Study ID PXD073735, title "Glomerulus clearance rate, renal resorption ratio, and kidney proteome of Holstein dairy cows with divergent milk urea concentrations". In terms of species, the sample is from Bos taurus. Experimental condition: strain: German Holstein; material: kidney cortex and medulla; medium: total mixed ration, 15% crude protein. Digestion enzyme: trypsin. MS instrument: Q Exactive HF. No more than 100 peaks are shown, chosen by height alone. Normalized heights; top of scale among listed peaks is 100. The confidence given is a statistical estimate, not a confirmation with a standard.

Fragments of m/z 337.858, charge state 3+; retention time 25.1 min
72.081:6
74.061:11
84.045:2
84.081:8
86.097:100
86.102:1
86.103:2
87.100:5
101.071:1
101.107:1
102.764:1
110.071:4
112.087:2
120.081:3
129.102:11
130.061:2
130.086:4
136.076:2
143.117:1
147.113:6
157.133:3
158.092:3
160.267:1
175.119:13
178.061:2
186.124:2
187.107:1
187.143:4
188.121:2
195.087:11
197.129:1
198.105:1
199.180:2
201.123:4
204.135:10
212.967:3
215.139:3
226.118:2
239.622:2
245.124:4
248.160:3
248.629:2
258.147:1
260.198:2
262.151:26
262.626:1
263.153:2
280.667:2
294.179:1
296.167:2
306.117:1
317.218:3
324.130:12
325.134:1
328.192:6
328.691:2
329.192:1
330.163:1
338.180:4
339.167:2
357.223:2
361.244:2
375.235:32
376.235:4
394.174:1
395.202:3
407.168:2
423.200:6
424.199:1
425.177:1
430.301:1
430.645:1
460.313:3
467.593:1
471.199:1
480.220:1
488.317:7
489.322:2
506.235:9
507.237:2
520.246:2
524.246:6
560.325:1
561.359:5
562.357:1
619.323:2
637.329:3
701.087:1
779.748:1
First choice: GHEVTLISR (0.99)
Mods: none
Chemical formula: C43H74N14O14
Backbone bonds with an ion: 7 of 8
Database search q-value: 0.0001
Observed mass: 1010.552 Da
Residues the ladder does not order: G1-H2
Marked peaks: 86.10 imm(L/I), 375.24 y3, 262.15 y2, 175.12 y1, 324.13 b3, 74.06 imm(T), 195.09 b2, 506.24 b5-H2O, 488.32 y4, 524.25 b5, 423.20 b4, 72.08 imm(V), 87.10 imm(L/I) 13C, 187.14 internal-TL-CO, 376.24 y3 13C, 201.12 internal-VT, 245.12 y2-NH3, 110.07 imm(H), 637.33 b6, 395.20 a4, 158.09 y1-NH3, 215.14 internal-TL, 188.12 y3++, 84.05 imm(E-H2O), 357.22 y3-H2O, 619.32 b6-H2O, 489.32 y4 13C, 263.15 y2 13C, 507.24 b5-H2O 13C, 112.09 imm(R-NH3), 306.12 b3-H2O, 330.16 internal-EVT, 424.20 b4 13C, 262.63 b5++, 325.13 b3 13C, 197.13 internal-TL-H2O